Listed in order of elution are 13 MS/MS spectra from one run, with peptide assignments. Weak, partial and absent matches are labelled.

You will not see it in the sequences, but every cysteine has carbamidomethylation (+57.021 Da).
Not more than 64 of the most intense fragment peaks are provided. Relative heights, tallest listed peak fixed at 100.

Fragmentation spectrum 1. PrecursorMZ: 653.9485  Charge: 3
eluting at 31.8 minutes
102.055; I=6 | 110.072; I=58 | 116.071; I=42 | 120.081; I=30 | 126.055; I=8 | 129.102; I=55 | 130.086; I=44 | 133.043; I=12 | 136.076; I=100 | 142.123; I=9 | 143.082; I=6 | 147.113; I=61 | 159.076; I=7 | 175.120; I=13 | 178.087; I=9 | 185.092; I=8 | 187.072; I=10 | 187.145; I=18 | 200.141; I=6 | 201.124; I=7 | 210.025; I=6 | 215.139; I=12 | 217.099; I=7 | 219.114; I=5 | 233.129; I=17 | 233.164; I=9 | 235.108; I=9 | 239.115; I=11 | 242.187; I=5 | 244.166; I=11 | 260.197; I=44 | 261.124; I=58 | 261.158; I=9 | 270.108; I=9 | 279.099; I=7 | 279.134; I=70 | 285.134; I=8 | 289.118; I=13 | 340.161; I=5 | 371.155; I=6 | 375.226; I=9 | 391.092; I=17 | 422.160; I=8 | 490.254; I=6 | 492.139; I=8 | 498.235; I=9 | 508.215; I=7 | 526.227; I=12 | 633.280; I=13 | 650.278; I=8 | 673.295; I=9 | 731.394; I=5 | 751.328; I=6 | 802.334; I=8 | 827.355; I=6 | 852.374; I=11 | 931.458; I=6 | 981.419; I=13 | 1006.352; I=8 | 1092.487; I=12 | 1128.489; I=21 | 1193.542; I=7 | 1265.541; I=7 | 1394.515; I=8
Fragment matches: {"147.113": "y1", "260.197": "y2", "375.226": "y3", "490.254": "y4", "650.278": "y5", "751.328": "y6", "852.374": "y7", "981.419": "y8", "1128.489": "y9", "1265.541": "y10", "633.280": "y10^2", "827.355": "y14^2", "422.160": "b3", "129.102": "y1-18", "130.086": "y1-17", "242.187": "y2-18", "289.118": "b2-18", "116.071": "a1", "279.134": "a2", "159.076": "int. DA-28", "187.072": "int. DA", "239.115": "int. TH", "279.099": "int. YD", "285.134": "int. HF", "340.161": "int. TTH", "391.092": "int. CDD", "492.139": "int. TCDD", "102.055": "imm(E)", "110.072": "imm(H)", "120.081": "imm(F)", "133.043": "imm(C(cam))", "136.076": "imm(Y)"}
Matches:
1. [Acetyl]-TYDATTHFETTCDDIK - 99%
Monoisotopic mass: 1958.8204 Da

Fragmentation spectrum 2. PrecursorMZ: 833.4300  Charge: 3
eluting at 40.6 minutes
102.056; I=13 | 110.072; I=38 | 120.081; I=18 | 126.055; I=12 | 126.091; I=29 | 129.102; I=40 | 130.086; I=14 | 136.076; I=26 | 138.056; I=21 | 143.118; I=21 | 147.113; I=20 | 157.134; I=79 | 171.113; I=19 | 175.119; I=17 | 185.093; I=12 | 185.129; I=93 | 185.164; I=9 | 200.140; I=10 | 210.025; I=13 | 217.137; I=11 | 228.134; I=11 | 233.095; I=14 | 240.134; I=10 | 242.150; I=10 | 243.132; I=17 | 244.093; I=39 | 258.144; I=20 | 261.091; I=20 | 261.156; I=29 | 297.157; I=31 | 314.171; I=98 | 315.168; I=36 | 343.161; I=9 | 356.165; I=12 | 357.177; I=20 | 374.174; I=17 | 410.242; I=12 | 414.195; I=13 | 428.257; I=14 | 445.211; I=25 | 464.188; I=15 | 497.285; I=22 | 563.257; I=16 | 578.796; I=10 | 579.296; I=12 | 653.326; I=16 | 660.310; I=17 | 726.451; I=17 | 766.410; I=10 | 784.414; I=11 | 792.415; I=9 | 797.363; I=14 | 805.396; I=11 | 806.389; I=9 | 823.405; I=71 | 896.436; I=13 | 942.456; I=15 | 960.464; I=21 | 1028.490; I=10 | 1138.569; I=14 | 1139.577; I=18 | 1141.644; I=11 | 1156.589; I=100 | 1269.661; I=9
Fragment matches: {"147.113": "y1", "261.156": "y2", "497.285": "y4", "823.405": "y7", "960.464": "y8", "1156.589": "y10", "578.796": "y10^2", "1269.661": "y11", "228.134": "b2", "357.177": "b3", "129.102": "y1-18", "130.086": "y1-17", "805.396": "y7-18", "942.456": "y8-18", "1138.569": "y10-18", "200.140": "a2", "240.134": "int. LGS-18", "244.093": "int. GGE", "258.144": "int. LGS", "356.165": "int. IEM-18", "374.174": "int. IEM", "464.188": "int. HPND", "563.257": "int. PNDHV", "660.310": "int. PVHPND", "102.056": "imm(E)", "110.072": "imm(H)", "579.296": "y10^2+i", "1139.577": "y10-18+i"}
Matches:
1. [Carbamyl]-AIEMLGGELGSKIPVHPNDHVNK - 85%
Monoisotopic mass: 2497.2747 Da

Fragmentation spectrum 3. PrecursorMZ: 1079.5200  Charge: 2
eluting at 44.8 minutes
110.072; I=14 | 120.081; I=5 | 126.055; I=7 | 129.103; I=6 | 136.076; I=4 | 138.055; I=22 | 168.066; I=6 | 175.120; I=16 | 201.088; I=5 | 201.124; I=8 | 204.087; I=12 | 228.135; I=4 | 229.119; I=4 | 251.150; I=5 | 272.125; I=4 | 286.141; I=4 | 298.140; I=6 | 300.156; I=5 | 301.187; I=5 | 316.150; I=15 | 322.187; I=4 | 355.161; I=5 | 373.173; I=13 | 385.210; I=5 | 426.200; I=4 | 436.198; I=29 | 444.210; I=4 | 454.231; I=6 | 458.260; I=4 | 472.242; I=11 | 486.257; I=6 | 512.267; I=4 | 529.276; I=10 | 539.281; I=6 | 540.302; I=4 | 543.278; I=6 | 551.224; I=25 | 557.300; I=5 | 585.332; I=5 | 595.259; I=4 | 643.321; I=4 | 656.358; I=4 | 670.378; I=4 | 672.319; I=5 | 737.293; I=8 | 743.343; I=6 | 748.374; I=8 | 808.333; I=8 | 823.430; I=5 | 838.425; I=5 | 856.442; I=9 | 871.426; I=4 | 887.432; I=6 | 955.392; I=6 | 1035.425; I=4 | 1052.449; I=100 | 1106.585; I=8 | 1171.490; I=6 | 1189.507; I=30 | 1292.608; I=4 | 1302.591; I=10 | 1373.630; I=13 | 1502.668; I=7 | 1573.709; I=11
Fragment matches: {"175.120": "y1", "436.198": "y3", "551.224": "y4", "737.293": "y6", "808.333": "y7", "955.392": "y8", "1052.449": "y9", "1189.507": "y10", "595.259": "y10^2", "1302.591": "y11", "1373.630": "y12", "1502.668": "y13", "1573.709": "y14", "201.124": "b2", "316.150": "b3", "486.257": "b5", "656.358": "b7", "856.442": "b9", "1106.585": "b11", "1035.425": "y9-17", "1171.490": "y10-18", "298.140": "b3-18", "838.425": "b9-18", "458.260": "a5", "201.088": "int. AE", "228.135": "int. GVA", "229.119": "int. DL", "251.150": "int. LH", "272.125": "int. AEA", "286.141": "int. DLG", "300.156": "int. VAE", "322.187": "int. ALH", "373.173": "int. SDLG", "385.210": "int. DLGV", "110.072": "imm(H)", "120.081": "imm(F)"}
Matches:
1. ISDLGVAEALHPFAADDTCR - 98%
Monoisotopic mass: 2157.0161 Da

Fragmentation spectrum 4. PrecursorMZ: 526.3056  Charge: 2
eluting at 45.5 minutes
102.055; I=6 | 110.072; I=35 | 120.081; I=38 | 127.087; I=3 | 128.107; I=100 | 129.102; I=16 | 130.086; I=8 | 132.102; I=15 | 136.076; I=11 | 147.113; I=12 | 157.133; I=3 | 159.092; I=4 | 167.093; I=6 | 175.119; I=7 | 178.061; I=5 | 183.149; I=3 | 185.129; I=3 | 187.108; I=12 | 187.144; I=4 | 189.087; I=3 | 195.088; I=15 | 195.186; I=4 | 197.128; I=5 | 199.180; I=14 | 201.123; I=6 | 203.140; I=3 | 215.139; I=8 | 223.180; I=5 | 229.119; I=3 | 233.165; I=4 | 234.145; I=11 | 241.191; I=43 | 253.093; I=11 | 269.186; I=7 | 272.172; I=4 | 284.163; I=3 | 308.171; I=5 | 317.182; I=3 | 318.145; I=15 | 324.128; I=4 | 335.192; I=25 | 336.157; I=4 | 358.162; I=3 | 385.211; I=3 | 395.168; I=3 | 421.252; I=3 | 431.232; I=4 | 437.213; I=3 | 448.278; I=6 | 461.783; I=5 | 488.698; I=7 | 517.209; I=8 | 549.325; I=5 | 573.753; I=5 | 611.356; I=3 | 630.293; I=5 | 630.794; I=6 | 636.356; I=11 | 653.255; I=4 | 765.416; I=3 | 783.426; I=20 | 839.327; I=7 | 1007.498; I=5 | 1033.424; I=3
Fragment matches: {"147.113": "y1", "234.145": "y2", "335.192": "y3", "448.278": "y4", "549.325": "y5", "636.356": "y6", "783.426": "y7", "269.186": "b2", "129.102": "y1-18", "130.086": "y1-17", "317.182": "y3-18", "765.416": "y7-18", "128.107": "a1", "241.191": "a2", "187.144": "int. TI-28", "189.087": "int. ST", "197.128": "int. TI-18", "215.139": "int. TI", "318.145": "int. FST-18", "336.157": "int. FST", "120.081": "imm(F)"}
Matches:
1. [Acetyl]-LIFSTITSK - 99%
Monoisotopic mass: 1050.5961 Da

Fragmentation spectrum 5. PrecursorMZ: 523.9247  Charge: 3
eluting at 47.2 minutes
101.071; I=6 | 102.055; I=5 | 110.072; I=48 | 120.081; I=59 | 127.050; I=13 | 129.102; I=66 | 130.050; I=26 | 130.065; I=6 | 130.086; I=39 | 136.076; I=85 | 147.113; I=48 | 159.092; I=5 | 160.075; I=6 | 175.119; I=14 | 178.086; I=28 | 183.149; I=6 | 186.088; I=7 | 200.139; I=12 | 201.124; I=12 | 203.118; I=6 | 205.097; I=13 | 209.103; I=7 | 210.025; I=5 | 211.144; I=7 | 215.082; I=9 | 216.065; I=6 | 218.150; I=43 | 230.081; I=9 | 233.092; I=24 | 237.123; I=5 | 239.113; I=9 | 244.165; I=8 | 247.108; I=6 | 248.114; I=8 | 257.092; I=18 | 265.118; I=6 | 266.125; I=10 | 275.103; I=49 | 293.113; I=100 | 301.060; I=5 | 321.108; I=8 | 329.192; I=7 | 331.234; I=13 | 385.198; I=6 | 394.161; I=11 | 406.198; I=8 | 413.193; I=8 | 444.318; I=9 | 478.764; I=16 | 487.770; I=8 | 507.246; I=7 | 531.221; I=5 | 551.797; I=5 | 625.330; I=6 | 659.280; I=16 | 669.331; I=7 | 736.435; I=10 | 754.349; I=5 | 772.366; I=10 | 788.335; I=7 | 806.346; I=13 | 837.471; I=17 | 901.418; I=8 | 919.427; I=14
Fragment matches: {"147.113": "y1", "218.150": "y2", "331.234": "y3", "444.318": "y4", "837.471": "y7", "487.770": "y8^2", "551.797": "y10^2", "625.330": "y11^2", "321.108": "b2", "129.102": "y1-18", "130.086": "y1-17", "200.139": "y2-18", "201.124": "y2-17", "478.764": "y8-18^2", "130.050": "a1", "293.113": "a2", "205.097": "int. FG", "209.103": "int. AH", "237.123": "int. TY-28", "239.113": "int. HT", "247.108": "int. TY-18", "265.118": "int. TY", "266.125": "int. GAH", "394.161": "int. TYE", "406.198": "int. YEL", "413.193": "int. FGAH", "507.246": "int. TYEL", "531.221": "int. HTYE", "102.055": "imm(E)", "110.072": "imm(H)", "120.081": "imm(F)", "136.076": "imm(Y)"}
Matches:
1. [Acetyl]-DYFGAHTYELLAK - 99%
Monoisotopic mass: 1568.7511 Da

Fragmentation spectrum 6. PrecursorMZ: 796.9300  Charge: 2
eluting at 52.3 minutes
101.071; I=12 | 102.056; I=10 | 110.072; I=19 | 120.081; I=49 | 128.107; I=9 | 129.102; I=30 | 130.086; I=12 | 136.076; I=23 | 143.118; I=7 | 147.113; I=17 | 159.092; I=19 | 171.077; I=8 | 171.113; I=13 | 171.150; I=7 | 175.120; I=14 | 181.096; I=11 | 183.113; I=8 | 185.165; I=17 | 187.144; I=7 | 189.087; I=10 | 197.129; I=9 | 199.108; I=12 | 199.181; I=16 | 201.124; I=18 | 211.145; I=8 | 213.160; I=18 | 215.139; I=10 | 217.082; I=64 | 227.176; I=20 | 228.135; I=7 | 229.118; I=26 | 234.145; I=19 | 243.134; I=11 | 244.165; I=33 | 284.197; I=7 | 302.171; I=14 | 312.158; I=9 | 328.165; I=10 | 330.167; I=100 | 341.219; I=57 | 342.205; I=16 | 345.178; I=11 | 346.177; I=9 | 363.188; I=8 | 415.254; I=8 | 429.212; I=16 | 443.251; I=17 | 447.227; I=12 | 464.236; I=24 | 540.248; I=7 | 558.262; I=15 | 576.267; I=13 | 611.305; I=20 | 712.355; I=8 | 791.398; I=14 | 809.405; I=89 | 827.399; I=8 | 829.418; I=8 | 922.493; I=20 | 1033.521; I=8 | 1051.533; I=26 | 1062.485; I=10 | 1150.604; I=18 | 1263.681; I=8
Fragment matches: {"147.113": "y1", "234.145": "y2", "363.188": "y3", "464.236": "y4", "611.305": "y5", "712.355": "y6", "809.405": "y7", "922.493": "y8", "1051.533": "y9", "1150.604": "y10", "1263.681": "y11", "217.082": "b2", "330.167": "b3", "443.251": "b4", "129.102": "y1-18", "130.086": "y1-17", "345.178": "y3-18", "791.398": "y7-18", "1033.521": "y9-18", "312.158": "b3-18", "189.087": "a2", "302.171": "a3", "415.254": "a4", "171.113": "int. PT-28", "181.096": "int. PT-18", "185.165": "int. LV-28", "199.108": "int. PT", "199.181": "int. IL-28", "201.124": "int. DI-28", "211.145": "int. LP", "213.160": "int. LV", "215.139": "int. EL-28", "227.176": "int. IL", "229.118": "int. DI", "243.134": "int. EL", "328.165": "int. PTF-18", "342.205": "int. DIL", "346.177": "int. PTF", "447.227": "int. PTFT", "576.267": "int. PTFTE", "102.056": "imm(E)", "120.081": "imm(F)"}
Matches:
1. TDILVELPTFTESK - 90%
Monoisotopic mass: 1591.8345 Da

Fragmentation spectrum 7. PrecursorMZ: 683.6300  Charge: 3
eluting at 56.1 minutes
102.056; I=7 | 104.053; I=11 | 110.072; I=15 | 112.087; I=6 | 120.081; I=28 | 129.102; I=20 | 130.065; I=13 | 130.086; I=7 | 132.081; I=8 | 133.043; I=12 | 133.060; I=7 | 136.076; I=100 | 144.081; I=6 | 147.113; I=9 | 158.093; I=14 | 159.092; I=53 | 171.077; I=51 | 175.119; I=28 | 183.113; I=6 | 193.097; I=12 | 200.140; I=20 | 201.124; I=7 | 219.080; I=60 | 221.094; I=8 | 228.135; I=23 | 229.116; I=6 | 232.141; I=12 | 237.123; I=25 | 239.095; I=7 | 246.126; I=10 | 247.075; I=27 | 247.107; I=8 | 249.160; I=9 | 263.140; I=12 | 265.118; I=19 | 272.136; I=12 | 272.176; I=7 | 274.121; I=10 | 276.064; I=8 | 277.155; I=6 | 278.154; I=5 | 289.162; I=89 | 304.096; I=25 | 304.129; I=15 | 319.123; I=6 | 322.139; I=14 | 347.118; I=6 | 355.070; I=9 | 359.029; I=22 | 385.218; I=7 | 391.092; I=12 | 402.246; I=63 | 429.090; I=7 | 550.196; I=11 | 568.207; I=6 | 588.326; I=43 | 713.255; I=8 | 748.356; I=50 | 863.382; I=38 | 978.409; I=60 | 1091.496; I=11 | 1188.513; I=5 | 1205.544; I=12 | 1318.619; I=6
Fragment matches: {"175.119": "y1", "232.141": "y2", "289.162": "y3", "402.246": "y4", "588.326": "y5", "748.356": "y6", "863.382": "y7", "978.409": "y8", "1091.496": "y9", "1205.544": "y10", "1318.619": "y11", "247.075": "b2", "304.096": "b3", "568.207": "b5", "158.093": "y1-17", "272.136": "y3-17", "385.218": "y4-17", "1188.513": "y10-17", "550.196": "b5-18", "713.255": "b6-18", "219.080": "a2", "193.097": "int. GY-28", "200.140": "int. LN-28", "201.124": "int. ID-28", "221.094": "int. GY", "228.135": "int. LN", "229.116": "int. ID", "237.123": "int. YT-28", "247.107": "int. YT-18", "249.160": "int. YL-28", "265.118": "int. YT", "276.064": "int. DC", "277.155": "int. YL", "304.129": "int. GYT-18", "319.123": "int. CW-28", "322.139": "int. GYT", "347.118": "int. CW", "391.092": "int. DDC", "104.053": "imm(M)", "112.087": "imm(R-17)", "133.043": "imm(C(cam))", "136.076": "imm(Y)", "159.092": "imm(W)"}
Matches:
1. DMGYTYLNIDDCWIGGR - 99%
Monoisotopic mass: 2047.8768 Da

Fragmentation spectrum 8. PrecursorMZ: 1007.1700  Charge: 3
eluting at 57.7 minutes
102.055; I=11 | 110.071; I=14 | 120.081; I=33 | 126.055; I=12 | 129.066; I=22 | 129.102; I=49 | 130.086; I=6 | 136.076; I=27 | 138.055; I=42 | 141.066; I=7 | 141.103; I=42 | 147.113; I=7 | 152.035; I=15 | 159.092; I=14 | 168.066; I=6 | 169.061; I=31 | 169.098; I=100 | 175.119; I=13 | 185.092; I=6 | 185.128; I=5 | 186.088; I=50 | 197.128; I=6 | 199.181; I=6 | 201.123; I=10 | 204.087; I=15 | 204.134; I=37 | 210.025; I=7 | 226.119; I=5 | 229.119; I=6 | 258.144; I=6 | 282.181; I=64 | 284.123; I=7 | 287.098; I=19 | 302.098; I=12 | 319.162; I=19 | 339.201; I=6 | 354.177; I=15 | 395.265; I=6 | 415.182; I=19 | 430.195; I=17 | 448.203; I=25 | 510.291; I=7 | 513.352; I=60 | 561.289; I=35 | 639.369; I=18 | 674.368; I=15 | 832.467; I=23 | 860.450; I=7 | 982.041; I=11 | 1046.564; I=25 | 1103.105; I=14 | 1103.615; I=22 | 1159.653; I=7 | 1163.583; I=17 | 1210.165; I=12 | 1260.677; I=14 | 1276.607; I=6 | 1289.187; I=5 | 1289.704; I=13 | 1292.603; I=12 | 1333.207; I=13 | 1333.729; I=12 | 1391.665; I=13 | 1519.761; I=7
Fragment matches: {"147.113": "y1", "204.134": "y2", "319.162": "y3", "448.203": "y4", "561.289": "y5", "674.368": "y6", "860.450": "y7", "1292.603": "y11", "1391.665": "y12", "1519.761": "y13", "1276.607": "y22^2", "186.088": "b2", "354.177": "b4", "129.102": "y1-18", "130.086": "y1-17", "430.195": "y4-18", "169.061": "b2-17", "282.181": "int. PAI", "302.098": "int. DGE", "395.265": "int. PAII", "415.182": "int. IDGE", "510.291": "int. PAIID", "102.055": "imm(E)", "136.076": "imm(Y)", "159.092": "imm(W)"}
Matches:
1. GQPAIIDGELYNEVKVEESSWLIEDGK selected as M+1 - 90%
Monoisotopic mass: 3017.4870 Da

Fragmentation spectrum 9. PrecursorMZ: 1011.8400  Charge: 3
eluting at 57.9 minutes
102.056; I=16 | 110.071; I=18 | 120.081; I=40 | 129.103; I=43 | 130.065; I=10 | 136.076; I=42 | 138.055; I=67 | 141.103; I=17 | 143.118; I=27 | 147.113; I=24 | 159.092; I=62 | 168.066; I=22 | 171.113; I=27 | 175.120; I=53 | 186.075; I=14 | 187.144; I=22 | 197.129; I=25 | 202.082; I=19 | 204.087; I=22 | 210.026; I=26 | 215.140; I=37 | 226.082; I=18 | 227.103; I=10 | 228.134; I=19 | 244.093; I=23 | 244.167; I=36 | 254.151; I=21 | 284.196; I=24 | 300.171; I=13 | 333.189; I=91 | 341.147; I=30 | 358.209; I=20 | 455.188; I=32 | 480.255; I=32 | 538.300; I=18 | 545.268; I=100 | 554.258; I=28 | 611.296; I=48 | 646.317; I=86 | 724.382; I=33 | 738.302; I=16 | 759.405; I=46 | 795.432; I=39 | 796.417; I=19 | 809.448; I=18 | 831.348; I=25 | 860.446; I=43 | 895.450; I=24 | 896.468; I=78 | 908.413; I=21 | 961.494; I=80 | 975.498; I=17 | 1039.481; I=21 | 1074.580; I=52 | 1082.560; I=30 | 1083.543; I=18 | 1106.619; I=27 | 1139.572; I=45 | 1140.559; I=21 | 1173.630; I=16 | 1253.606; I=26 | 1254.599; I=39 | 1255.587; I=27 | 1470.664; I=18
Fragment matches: {"175.120": "y1", "480.255": "y4", "611.296": "y5", "724.382": "y6", "795.432": "y7", "896.468": "y8", "1082.560": "y9", "1139.572": "y10", "1254.599": "y11", "1470.664": "y13", "215.140": "b2", "809.448": "b8", "1106.619": "b11", "300.171": "y3-17", "197.129": "b2-18", "254.151": "b3-18", "187.144": "a2", "244.167": "a3", "284.196": "int. GIL", "102.056": "imm(E)", "110.071": "imm(H)", "136.076": "imm(Y)", "159.092": "imm(W)"}
Matches:
1. LTGILSHSPSLLNETSEN[Deamidated]GWTALMYAAR - 90%
Monoisotopic mass: 3032.4913 Da

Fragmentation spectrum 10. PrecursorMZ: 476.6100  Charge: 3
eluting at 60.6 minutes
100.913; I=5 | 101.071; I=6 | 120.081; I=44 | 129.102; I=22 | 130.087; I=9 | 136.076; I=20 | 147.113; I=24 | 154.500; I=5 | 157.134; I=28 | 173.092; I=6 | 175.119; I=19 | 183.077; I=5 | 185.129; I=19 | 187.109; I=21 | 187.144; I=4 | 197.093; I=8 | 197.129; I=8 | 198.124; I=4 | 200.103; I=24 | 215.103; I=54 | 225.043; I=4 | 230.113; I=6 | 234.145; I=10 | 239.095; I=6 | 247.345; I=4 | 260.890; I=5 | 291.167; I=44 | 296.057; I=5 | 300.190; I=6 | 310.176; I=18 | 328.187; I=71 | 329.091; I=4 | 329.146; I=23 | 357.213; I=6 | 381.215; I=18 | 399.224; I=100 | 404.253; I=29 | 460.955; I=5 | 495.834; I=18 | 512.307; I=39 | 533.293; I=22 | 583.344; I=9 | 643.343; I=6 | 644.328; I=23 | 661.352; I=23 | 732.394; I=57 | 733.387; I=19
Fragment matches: {"147.113": "y1", "234.145": "y2", "291.167": "y3", "404.253": "y4", "533.293": "y5", "661.352": "y6", "732.394": "y7", "215.103": "b2", "328.187": "b3", "399.224": "b4", "512.307": "b5", "583.344": "b6", "129.102": "y1-18", "130.087": "y1-17", "643.343": "y6-18", "644.328": "y6-17", "197.093": "b2-18", "310.176": "b3-18", "381.215": "b4-18", "187.109": "a2", "300.190": "a3", "157.134": "int. AL-28", "185.129": "int. AL", "200.103": "int. AQ", "329.146": "int. AQE", "101.071": "imm(Q)"}
Matches:
1. [Acetyl]-TALALAIAQELGSK - 99%
Monoisotopic mass: 1426.8031 Da

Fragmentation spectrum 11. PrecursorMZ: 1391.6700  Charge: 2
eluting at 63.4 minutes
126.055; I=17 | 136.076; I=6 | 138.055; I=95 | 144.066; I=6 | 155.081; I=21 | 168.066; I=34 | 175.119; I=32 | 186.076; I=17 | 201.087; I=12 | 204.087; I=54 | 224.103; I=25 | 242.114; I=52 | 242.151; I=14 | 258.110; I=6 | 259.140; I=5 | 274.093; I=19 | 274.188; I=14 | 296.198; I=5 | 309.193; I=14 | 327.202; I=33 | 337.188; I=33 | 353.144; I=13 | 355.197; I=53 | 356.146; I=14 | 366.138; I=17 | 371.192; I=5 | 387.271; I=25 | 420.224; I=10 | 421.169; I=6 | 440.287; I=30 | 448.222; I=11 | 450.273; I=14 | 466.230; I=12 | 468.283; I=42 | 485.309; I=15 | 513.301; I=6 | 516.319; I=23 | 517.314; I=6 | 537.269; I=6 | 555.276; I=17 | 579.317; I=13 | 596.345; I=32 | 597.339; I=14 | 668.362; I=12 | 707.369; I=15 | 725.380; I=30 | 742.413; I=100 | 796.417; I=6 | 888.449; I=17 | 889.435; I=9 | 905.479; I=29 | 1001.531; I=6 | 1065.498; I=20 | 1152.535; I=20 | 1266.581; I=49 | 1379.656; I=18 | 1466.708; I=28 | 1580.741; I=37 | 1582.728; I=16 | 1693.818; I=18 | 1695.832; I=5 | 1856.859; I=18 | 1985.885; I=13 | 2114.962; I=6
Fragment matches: {"175.119": "y1", "274.188": "y2", "387.271": "y3", "516.319": "y4", "742.413": "y6", "905.479": "y7", "1065.498": "y8", "1152.535": "y9", "1266.581": "y10", "1379.656": "y11", "1466.708": "y12", "1580.741": "y13", "1693.818": "y14", "1856.859": "y15", "201.087": "b2", "555.276": "b6", "668.362": "b7", "796.417": "b8", "725.380": "y6-17", "888.449": "y7-17", "537.269": "b6-18", "224.103": "int. PGS-18", "242.114": "int. PGS", "355.197": "int. PGSL", "356.146": "int. PEE", "371.192": "int. LQE", "421.169": "int. QEY", "468.283": "int. PGSLL", "596.345": "int. PGSLLQ", "136.076": "imm(Y)"}
Matches:
1. AEPGSLLQEYINSINSCYPEEIVR selected as M+1 - 75%
2. AEPGSLLQ[Deamidated]EYINSINSCYPEEIVR - 15%
Either deamidation, or the instrument picked a heavier isotope.

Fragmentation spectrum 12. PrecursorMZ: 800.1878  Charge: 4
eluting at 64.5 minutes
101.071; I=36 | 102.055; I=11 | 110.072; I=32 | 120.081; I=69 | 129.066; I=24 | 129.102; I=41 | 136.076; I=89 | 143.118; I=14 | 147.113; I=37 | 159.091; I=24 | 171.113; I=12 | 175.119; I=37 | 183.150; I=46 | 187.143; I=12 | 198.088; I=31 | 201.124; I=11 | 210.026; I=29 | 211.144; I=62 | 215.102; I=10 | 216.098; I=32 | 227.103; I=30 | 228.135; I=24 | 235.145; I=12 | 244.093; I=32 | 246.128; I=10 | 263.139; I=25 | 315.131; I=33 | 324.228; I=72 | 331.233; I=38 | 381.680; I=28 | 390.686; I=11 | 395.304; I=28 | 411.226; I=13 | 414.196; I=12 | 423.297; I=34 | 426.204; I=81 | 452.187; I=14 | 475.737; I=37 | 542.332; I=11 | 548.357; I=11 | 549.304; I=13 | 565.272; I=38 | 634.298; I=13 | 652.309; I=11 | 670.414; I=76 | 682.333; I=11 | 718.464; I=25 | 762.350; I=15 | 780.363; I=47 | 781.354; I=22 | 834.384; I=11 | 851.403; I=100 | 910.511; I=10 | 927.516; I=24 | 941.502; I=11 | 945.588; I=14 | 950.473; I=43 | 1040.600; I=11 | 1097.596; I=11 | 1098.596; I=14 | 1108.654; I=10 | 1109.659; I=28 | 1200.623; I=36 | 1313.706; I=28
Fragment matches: {"147.113": "y1", "331.233": "y3", "670.414": "y6", "927.516": "y8", "1040.600": "y9", "1200.623": "y10", "1313.706": "y11", "452.187": "b4", "565.272": "b5", "652.309": "b6", "780.363": "b7", "390.686": "b7^2", "851.403": "b8", "426.204": "b8^2", "950.473": "b9", "475.737": "b9^2", "682.333": "b14^2", "129.102": "y1-18", "634.298": "b6-18", "762.350": "b7-18", "381.680": "b7-18^2", "834.384": "b8-17", "129.066": "int. AG", "143.118": "int. AV-28", "171.113": "int. AV", "183.150": "int. PL-28", "198.088": "int. SQ-18", "201.124": "int. LS", "211.144": "int. PL", "215.102": "int. VD", "216.098": "int. SQ", "227.103": "int. EP", "228.135": "int. GAV", "244.093": "int. DAG", "315.131": "int. NAE", "324.228": "int. PLL", "411.226": "int. PEIA", "423.297": "int. VPLL", "101.071": "imm(Q)", "102.055": "imm(E)", "110.072": "imm(H)"}
Matches:
1. HNAELSQAVVDAGAVPLLVLCIQEPEIALK - 90%
Monoisotopic mass: 3196.7166 Da

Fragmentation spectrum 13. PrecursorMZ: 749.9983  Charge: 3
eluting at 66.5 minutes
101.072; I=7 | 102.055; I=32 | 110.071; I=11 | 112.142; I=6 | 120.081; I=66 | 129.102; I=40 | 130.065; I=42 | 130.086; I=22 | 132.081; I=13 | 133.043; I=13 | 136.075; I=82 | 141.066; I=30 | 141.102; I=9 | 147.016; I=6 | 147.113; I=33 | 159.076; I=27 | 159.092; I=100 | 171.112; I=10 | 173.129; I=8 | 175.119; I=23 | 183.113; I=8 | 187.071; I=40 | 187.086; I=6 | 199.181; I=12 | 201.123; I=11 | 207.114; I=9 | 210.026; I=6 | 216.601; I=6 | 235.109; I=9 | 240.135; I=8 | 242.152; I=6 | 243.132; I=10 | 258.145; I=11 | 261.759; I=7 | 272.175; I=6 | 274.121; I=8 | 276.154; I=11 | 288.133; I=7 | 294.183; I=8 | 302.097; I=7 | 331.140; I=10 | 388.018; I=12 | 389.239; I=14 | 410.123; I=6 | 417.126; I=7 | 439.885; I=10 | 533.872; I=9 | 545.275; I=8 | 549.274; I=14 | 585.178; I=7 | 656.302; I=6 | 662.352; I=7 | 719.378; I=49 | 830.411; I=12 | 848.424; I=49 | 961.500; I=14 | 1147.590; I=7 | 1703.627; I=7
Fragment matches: {"147.113": "y1", "276.154": "y2", "389.239": "y3", "549.274": "y4", "662.352": "y5", "719.378": "y6", "848.424": "y7", "961.500": "y8", "1147.590": "y9", "187.071": "b2", "302.097": "b3", "417.126": "b4", "129.102": "y1-18", "130.086": "y1-17", "258.145": "y2-18", "830.411": "y7-18", "585.178": "b6-18", "159.076": "a2", "171.112": "int. GL", "207.114": "int. SF-28", "235.109": "int. SF", "243.132": "int. LE", "274.121": "int. LC", "288.133": "int. TW", "102.055": "imm(E)", "120.081": "imm(F)", "133.043": "imm(C(cam))", "136.075": "imm(Y)", "159.092": "imm(W)"}
Matches:
1. GEDDGESFYTWLEGLCLEK - 99%
Monoisotopic mass: 2246.9678 Da

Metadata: Taxon: Homo sapiens. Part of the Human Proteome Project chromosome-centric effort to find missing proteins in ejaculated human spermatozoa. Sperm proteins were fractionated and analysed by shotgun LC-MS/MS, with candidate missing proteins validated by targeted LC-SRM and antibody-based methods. Sample conditions: material: ejaculated spermatozoa. The sample was digested using trypsin. Which fragmentation method? HCD.